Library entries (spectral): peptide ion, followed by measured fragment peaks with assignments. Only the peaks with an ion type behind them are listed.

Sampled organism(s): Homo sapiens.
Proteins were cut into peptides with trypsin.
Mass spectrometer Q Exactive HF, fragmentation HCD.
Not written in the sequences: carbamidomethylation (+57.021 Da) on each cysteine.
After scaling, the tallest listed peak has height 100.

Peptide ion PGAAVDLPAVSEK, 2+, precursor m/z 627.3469
102.056 38 immonium E
129.103 100 y1-H2O
130.087 59 y1-NH3
147.114 84 y1
155.082 76 b2
226.121 89 b3
297.158 76 b4
363.191 34 y3
630.345 68 y6
743.440 38 y7
858.462 53 y8
1028.564 38 y10
How sure: near certain